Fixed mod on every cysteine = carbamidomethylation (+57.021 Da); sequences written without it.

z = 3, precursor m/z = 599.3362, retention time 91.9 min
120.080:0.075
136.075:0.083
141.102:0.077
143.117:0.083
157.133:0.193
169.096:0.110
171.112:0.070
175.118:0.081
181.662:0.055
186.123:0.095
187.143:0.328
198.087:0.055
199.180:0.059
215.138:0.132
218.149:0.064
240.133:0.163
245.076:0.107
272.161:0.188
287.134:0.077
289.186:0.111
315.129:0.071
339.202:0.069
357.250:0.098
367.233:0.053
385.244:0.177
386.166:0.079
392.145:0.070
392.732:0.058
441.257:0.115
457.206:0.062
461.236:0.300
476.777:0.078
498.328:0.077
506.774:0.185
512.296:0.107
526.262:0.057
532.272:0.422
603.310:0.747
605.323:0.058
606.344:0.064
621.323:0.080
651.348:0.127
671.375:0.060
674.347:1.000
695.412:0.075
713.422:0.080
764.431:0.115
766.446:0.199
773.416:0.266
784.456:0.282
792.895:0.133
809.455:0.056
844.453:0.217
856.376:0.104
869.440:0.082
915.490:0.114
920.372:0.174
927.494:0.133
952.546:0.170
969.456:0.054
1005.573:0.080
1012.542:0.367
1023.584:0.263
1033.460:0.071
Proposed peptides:
1. TLGLIGSAAPAAVAAAGDAAK [secure]
PTMs: none
Formula: C78H134N22O26
Intensity explained: 72%
Protein: PPE family protein PPE26 (PPE26, Q79FK6)
Position in protein: 277-297
Protein's organism: Mycobacterium tuberculosis
Measured neutral mass: 1794.987 Da
Residues the ladder does not order: T1-L2, S7-A8, G17-D18, A20-K21
Assigned peaks:
120.080:0.075 (unassigned)
136.075:0.083 (unassigned)
141.102:0.077 (internal-AP-CO)
143.117:0.083 (internal-LG-CO)
157.133:0.193 (unassigned)
169.096:0.110 (internal-AP)
171.112:0.070 (internal-LG)
175.118:0.081 (unassigned)
181.662:0.055 (unassigned)
186.123:0.095 (unassigned)
187.143:0.328 (a2)
198.087:0.055 (unassigned)
199.180:0.059 (unassigned)
215.138:0.132 (b2)
218.149:0.064 (y2)
240.133:0.163 (internal-AAP)
245.076:0.107 (unassigned)
272.161:0.188 (b3)
287.134:0.077 (internal-GSAA)
289.186:0.111 (y3)
315.129:0.071 (internal-AAGD)
339.202:0.069 (internal-PAAV)
357.250:0.098 (a4)
367.233:0.053 (b4-H2O)
385.244:0.177 (b4)
386.166:0.079 (unassigned)
392.145:0.070 (unassigned)
392.732:0.058 (unassigned)
441.257:0.115 (unassigned)
457.206:0.062 (unassigned)
461.236:0.300 (y5)
476.777:0.078 (unassigned)
498.328:0.077 (b5)
506.774:0.185 (y12^2)
512.296:0.107 (unassigned)
526.262:0.057 (unassigned)
532.272:0.422 (y6)
603.310:0.747 (y7)
605.323:0.058 (unassigned)
606.344:0.064 (unassigned)
621.323:0.080 (y15^2)
651.348:0.127 (unassigned)
671.375:0.060 (unassigned)
674.347:1.000 (y8)
695.412:0.075 (b8-H2O)
713.422:0.080 (b8)
764.431:0.115 (unassigned)
766.446:0.199 (b9-H2O)
773.416:0.266 (y9)
784.456:0.282 (b9)
792.895:0.133 (unassigned)
809.455:0.056 (unassigned)
844.453:0.217 (y10)
856.376:0.104 (unassigned)
869.440:0.082 (unassigned)
915.490:0.114 (y11)
920.372:0.174 (unassigned)
927.494:0.133 (unassigned)
952.546:0.170 (b11)
969.456:0.054 (unassigned)
1005.573:0.080 (b12-H2O)
1012.542:0.367 (y12)
1023.584:0.263 (b12)
1033.460:0.071 (unassigned)

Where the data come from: Sampled organism(s): Mycobacterium tuberculosis H37Rv. Peptides were generated by digestion with trypsin. Mass spectrometer: Orbitrap Eclipse.